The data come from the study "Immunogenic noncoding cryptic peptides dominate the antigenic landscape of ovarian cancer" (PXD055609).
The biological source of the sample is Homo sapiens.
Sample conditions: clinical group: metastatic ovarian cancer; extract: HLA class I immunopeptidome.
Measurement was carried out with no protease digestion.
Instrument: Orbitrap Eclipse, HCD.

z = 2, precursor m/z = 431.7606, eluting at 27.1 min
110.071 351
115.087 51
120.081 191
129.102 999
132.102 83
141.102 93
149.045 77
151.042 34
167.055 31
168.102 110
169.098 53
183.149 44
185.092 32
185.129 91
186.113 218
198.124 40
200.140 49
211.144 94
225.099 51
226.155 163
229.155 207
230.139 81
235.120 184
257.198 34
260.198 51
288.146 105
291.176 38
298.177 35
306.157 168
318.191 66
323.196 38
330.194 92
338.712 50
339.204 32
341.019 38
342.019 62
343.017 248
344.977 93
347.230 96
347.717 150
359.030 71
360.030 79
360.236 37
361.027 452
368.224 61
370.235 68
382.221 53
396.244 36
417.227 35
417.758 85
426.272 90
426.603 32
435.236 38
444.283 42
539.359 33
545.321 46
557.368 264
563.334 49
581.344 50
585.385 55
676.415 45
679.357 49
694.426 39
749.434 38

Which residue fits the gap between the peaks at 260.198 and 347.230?
Subtraction gives 87.032, which matches the residue mass of serine (S) (87.032).

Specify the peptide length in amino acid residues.
8 amino acid residues.

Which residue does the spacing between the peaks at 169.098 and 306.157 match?
A difference of 137.059 is observed; it matches histidine (H), residue mass 137.059.

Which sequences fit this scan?
APHPLSKI
Confidence in the match: near certain

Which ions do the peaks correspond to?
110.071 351 imm(H)
115.087 51 ?
120.081 191 ?
129.102 999 ?
132.102 83 y1
141.102 93 a2
149.045 77 ?
151.042 34 ?
167.055 31 ?
168.102 110 ?
169.098 53 b2
183.149 44 ?
185.092 32 ?
185.129 91 ?
186.113 218 ?
198.124 40 ?
200.140 49 ?
211.144 94 ?
225.099 51 ?
226.155 163 ?
229.155 207 ?
230.139 81 ?
235.120 184 ?
257.198 34 ?
260.198 51 y2
288.146 105 b3-H2O
291.176 38 ?
298.177 35 internal PLS
306.157 168 b3
318.191 66 ?
323.196 38 ?
330.194 92 ?
338.712 50 y6-H2O^2
339.204 32 y6-NH3^2
341.019 38 ?
342.019 62 ?
343.017 248 ?
344.977 93 ?
347.230 96 y3
347.717 150 y6^2
359.030 71 ?
360.030 79 ?
360.236 37 ?
361.027 452 ?
368.224 61 ?
370.235 68 ?
382.221 53 ?
396.244 36 y7^2
417.227 35 ?
417.758 85 ?
426.272 90 internal PLSK
426.603 32 ?
435.236 38 internal HPLS
444.283 42 ?
539.359 33 y5-H2O
545.321 46 ?
557.368 264 y5
563.334 49 ?
581.344 50 ?
585.385 55 ?
676.415 45 y6-H2O
679.357 49 ?
694.426 39 y6
749.434 38 ?

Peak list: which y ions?
y1, y2, y3, y5, y6 and y7.